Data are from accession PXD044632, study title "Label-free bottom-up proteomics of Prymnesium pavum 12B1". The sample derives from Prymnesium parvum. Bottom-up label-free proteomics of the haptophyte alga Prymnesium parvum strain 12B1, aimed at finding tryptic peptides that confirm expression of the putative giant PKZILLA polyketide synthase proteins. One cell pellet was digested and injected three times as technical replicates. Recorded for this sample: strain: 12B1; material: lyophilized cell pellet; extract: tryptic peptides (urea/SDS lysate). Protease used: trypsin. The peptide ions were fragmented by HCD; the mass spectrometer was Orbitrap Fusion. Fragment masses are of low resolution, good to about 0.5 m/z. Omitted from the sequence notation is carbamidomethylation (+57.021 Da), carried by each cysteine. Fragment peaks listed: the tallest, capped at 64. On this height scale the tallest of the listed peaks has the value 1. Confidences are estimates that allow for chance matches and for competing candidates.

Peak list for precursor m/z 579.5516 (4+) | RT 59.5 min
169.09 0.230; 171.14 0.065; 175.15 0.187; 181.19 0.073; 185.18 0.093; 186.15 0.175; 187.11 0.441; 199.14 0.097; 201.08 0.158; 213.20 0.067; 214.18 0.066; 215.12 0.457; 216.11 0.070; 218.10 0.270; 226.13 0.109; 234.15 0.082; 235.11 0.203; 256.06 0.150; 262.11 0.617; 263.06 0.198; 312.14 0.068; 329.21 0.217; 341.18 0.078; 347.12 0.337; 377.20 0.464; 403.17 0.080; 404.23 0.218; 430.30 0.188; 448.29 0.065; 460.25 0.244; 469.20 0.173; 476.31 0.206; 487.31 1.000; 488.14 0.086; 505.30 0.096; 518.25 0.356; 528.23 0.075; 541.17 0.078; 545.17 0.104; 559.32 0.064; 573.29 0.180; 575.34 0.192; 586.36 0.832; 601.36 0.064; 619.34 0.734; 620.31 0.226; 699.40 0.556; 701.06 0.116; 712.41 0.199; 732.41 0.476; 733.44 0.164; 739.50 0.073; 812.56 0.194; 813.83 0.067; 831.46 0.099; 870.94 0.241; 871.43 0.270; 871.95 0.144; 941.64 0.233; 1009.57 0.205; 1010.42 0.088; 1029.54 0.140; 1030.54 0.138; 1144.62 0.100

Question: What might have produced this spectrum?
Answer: VDFNVPQDKKDPTVITNTQR (99%)

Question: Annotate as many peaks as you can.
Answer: y1 (175.15), a2 (187.11), b2 (215.12), y3 (404.23), a4 (448.29), b4 (476.31), y4 (518.25), y10 2+ (573.29), b5 (575.34), b10 2+ (586.36), y5-H2O (601.36), y5 (619.34), y5 isotope (620.31), y12 2+ or y18 3+ (701.06), y6 (732.41), y6 isotope (733.44), y19 3+ (739.50), y7 (831.46), y15 2+ (871.43), y9 (1029.54), y10 (1144.62)

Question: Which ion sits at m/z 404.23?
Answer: At m/z 404.23 the ion is y3, which denotes the last 3 residues (TQR), charge 1+.

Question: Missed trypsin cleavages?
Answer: 2 missed: after K9 and K10.

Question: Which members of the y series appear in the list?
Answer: y1, y3, y4, y5, y6, y7, y9, y10, y15 and y19.

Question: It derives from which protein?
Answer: Phosphoglycerate kinase (AB1Y20_015805, A0AB34K1V0), residues 23 to 42.